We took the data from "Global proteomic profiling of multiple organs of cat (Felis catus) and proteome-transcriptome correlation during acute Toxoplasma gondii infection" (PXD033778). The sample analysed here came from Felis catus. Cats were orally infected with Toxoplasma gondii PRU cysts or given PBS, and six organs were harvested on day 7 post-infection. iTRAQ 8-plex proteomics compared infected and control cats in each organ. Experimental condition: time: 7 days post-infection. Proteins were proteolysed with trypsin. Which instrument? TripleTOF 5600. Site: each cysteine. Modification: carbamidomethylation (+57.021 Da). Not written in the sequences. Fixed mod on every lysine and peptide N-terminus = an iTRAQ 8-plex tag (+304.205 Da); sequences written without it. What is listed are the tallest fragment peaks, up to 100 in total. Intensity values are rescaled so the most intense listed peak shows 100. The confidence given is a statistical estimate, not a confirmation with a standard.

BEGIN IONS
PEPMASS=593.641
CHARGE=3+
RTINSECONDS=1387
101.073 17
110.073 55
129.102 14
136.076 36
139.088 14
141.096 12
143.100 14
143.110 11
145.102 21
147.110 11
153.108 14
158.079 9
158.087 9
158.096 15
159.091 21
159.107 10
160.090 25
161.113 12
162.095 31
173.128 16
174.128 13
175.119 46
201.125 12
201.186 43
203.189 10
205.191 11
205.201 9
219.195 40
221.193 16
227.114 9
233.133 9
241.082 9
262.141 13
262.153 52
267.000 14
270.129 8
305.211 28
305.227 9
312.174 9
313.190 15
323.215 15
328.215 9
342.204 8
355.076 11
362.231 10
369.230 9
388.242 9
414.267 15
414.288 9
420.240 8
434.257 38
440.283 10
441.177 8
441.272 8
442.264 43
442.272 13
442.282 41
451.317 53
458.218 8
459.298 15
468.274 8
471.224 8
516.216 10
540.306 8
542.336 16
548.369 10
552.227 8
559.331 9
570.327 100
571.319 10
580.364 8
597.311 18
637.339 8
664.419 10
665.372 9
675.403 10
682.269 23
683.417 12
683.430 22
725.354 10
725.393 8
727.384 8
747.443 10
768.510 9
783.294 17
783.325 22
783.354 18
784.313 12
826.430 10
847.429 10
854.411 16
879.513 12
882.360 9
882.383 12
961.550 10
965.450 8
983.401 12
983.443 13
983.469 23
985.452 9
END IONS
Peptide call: HQLITVTMSSDSR
P(correct): 90%
Modifications: only the fixed ones
Theoretical neutral mass: 1777.9299 Da
Cleavages seen: 9 of 12
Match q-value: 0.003
Source protein: Dihydrolipoamide acetyltransferase component of pyruvate dehydrogenase complex (PDHX, A0ABI7YLK9)
Neutral mass: 1777.901 Da
Order taken from the database: M8-D11
Labelled peaks: 110.073 -> imm H, 175.119 -> y1, 262.153 -> y2, 305.211 -> cleaved tag, 342.204 -> b3++, 442.272 -> b1, 542.336 -> a2, 570.327 -> b2, 682.269 -> y6, 683.417 -> b3, 783.325 -> y7, 882.383 -> y8, 965.450 -> y9-H2O, 983.443 -> y9